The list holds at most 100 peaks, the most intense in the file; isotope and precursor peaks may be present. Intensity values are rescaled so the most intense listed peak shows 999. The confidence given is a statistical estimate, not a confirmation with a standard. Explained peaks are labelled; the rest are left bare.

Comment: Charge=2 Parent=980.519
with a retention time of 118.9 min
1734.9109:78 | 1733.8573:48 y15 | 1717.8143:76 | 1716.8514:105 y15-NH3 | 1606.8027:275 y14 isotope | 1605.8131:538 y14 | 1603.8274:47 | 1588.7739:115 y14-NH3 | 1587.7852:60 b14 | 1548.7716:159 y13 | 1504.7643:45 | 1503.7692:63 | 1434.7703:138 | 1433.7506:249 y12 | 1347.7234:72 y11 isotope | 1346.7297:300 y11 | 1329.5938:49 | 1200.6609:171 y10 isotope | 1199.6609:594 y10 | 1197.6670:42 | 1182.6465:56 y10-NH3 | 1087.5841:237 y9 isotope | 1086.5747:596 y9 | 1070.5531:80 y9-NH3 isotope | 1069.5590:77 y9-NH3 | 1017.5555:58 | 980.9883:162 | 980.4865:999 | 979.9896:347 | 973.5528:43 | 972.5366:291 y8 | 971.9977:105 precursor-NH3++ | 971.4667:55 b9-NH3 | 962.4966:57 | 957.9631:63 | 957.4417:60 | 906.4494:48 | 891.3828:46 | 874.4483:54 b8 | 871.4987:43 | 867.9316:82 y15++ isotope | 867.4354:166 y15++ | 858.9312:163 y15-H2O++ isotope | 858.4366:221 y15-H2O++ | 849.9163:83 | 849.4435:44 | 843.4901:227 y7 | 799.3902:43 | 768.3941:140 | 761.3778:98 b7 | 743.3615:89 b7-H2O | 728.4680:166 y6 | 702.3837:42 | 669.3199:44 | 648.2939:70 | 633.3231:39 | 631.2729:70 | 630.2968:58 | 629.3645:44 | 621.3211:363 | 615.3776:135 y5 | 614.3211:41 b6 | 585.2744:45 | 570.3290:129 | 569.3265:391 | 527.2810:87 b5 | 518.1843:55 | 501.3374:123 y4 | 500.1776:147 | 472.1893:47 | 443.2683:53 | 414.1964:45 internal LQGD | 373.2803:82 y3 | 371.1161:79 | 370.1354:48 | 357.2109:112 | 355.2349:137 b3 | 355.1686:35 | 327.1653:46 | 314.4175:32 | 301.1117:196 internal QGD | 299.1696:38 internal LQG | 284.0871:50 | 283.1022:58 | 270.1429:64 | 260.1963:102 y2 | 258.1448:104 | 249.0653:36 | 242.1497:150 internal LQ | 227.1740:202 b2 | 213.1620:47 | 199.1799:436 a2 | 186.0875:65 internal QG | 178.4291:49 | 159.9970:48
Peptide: LLQGDSFLNEDLNQLIK
Probability: 99%
Not ruled out: none found
Molecular formula: C87H142N22O29
Bonds covered: 14 of 16
Stretches of unproven order: I16-K17

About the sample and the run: The sample was prepared from Cricetulus griseus. Sample details: strain: CHO-K1 (monoclonal antibody producing); material: cells; medium: SFM-II; treatment: temperature shift to 31 °C. The peptides come from proteins digested with trypsin. Spectra from Orbitrap Eclipse, fragmentation method HCD.